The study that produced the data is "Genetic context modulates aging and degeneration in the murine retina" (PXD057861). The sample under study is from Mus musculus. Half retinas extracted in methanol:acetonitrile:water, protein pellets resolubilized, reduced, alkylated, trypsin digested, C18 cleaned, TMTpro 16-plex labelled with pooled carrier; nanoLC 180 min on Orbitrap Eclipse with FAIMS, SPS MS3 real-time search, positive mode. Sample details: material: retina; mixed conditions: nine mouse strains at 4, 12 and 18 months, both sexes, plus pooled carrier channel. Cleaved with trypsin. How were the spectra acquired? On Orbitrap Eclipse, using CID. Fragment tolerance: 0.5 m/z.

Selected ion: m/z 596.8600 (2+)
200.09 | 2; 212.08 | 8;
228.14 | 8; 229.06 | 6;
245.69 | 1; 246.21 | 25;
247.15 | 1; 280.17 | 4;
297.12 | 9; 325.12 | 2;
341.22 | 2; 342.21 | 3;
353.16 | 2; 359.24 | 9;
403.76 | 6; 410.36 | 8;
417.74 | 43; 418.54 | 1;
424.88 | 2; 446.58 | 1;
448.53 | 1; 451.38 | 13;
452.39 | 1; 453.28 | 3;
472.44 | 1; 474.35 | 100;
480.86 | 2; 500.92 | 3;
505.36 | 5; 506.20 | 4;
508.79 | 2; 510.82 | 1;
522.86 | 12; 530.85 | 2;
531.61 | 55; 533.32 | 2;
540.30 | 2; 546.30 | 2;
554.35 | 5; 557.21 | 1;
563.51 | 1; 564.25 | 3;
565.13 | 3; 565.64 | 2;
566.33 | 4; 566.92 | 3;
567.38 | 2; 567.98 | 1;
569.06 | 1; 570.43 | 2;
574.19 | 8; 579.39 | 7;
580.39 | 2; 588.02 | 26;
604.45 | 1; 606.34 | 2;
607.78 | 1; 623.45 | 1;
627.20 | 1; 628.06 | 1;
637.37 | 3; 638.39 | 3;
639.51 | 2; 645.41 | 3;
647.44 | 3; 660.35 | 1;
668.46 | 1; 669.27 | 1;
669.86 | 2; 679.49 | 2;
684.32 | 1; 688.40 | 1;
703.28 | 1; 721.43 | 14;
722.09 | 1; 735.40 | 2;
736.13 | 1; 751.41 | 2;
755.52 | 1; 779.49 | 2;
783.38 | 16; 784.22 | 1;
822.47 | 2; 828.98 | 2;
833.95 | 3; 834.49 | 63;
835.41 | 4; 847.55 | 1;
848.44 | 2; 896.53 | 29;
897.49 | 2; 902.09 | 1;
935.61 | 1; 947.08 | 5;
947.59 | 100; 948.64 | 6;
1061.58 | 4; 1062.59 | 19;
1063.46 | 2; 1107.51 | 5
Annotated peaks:
- 246.21: y2
- 359.24: y3
- 505.36: b2
- 721.43: b4
- 834.49: b5
- 947.59: b6
- 1061.58: b7
- 228.14: y2-H2O
- 342.21: y3-NH3
- 783.38: y7-H2O
- 588.02: prec-H2O^2
- 784.22: y7-H2O 13C
- 835.41: b5 13C
- 948.64: b6 13C
Best candidate: [TMTpro]-SITDIINI (secure)
Modified residues: a TMTpro tag on the N-terminus; Matched intensity: 38%; Measured neutral mass: 1191.705 Da; Termini: one end was not made by the enzyme